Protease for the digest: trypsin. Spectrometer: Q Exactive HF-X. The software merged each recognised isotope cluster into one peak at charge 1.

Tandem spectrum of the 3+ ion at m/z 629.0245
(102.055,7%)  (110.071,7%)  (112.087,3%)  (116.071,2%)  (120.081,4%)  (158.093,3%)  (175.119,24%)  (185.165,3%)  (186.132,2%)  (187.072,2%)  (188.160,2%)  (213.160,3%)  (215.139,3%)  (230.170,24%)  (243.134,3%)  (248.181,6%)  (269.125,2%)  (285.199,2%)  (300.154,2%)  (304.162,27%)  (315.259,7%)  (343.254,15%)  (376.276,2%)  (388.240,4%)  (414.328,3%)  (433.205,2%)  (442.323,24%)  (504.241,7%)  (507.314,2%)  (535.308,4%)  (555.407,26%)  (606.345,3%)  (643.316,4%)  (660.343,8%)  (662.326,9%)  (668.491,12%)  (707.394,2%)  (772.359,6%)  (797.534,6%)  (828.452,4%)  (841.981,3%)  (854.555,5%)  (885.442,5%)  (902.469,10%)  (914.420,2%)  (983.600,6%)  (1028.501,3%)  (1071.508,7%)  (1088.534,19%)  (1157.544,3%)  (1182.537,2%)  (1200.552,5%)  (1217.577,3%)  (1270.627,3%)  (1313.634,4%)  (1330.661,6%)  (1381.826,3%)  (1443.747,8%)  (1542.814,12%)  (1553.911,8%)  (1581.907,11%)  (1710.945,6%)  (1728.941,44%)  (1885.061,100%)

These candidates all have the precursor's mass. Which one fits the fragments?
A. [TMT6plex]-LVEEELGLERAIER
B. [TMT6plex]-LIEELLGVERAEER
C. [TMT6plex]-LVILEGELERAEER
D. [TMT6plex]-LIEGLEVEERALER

Answer: C
Matches (b and y ions) = 8 for A, 10 for B, 21 for C and 8 for D.

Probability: 99%
Ions assigned: E immonium at 102.06 | R-NH3 immonium at 112.09 | y1-NH3 at 158.09 | y1 at 175.12 | int. VI-CO at 185.17 | int. EG at 187.07 | int. VI at 213.16 | int. LE-CO at 215.14 | cleaved tag at 230.17 | int. LE at 243.13 | int. LEG at 300.15 | y2 at 304.16 | a1 at 315.26 | b1 at 343.25 | a2 at 414.33 | y3 at 433.21 | b2 at 442.32 | y4 at 504.24 | b3 at 555.41 | y5-NH3 at 643.32 | y5 at 660.34 | b4 at 668.49 | y6-NH3 at 772.36 | b5 at 797.53 | b6 at 854.56 | y7-NH3 at 885.44 | y7 at 902.47 | b7 at 983.60 | y9-NH3 at 1071.51 | y9 at 1088.53 | y10-NH3 at 1200.55 | y10 at 1217.58 | y11-NH3 at 1313.63 | y11 at 1330.66 | b10 at 1381.83 | y12 at 1443.75 | y13 at 1542.81 | a12 at 1553.91 | b12 at 1581.91 | b13 at 1710.95 | precursor at 1885.06